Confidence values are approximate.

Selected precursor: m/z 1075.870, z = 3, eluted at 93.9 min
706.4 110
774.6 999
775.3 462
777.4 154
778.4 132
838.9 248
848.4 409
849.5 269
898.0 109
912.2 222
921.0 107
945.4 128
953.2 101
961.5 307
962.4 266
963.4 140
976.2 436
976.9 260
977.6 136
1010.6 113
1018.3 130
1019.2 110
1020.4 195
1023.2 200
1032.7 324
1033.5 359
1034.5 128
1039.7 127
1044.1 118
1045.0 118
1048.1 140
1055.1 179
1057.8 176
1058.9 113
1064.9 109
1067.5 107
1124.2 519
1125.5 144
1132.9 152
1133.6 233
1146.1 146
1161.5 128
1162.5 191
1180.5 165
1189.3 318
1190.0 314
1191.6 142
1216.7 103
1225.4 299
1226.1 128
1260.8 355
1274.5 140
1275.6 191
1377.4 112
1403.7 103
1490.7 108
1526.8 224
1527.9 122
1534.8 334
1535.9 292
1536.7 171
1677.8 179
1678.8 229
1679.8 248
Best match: (+229.16)-NEMN(+0.98)C(+125.05)K(+229.16)EDQFQLSLLAAMGNTQR [0.35]; (+229.16)-NEMNC(+125.05)K(+229.16)EDQ(+0.98)FQLSLLAAMGNTQR [0.20]; (+229.16)-N(+0.98)EMNC(+125.05)K(+229.16)EDQFQLSLLAAMGNTQR [0.15]; (+229.16)-NEMNC(+125.05)K(+229.16)EDQFQ(+0.98)LSLLAAMGNTQR [0.15]
Localization is not certain.
Protein match: Coatomer subunit beta (Copb1, Q9JIF7)
Organism: Mus musculus
Measured neutral mass: 3224.588 Da
Fragment annotation (first sequence):
706.4 110 y6
774.6 999 ?
775.3 462 y14++ or b8++
777.4 154 y7
778.4 132 ?
838.9 248 b9++
848.4 409 y8
849.5 269 y8 isotope
898.0 109 ?
912.2 222 ?
921.0 107 ?
945.4 128 ?
953.2 101 ?
961.5 307 y9 or y17++
962.4 266 ?
963.4 140 ?
976.2 436 b11++
976.9 260 ?
977.6 136 ?
1010.6 113 ?
1018.3 130 ?
1019.2 110 ?
1020.4 195 ?
1023.2 200 ?
1032.7 324 b12++
1033.5 359 ?
1034.5 128 ?
1039.7 127 ?
1044.1 118 ?
1045.0 118 ?
1048.1 140 ?
1055.1 179 ?
1057.8 176 ?
1058.9 113 ?
1064.9 109 ?
1067.5 107 ?
1124.2 519 b14-H2O++
1125.5 144 ?
1132.9 152 ?
1133.6 233 ?
1146.1 146 ?
1161.5 128 y11
1162.5 191 ?
1180.5 165 ?
1189.3 318 ?
1190.0 314 ?
1191.6 142 ?
1216.7 103 ?
1225.4 299 b16++
1226.1 128 ?
1260.8 355 b17++
1274.5 140 y12
1275.6 191 ?
1377.4 112 y21++
1403.7 103 ?
1490.7 108 ?
1526.8 224 ?
1527.9 122 ?
1534.8 334 ?
1535.9 292 ?
1536.7 171 ?
1677.8 179 y15
1678.8 229 y15 isotope
1679.8 248 ?

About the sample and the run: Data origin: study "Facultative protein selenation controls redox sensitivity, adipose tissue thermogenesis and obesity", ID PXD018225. Biological source: Mus musculus. The protein sample was treated with trypsin for digestion. Data were collected with CID fragmentation on LTQ Orbitrap Velos. Fragment m/z values are accurate only to about 0.5.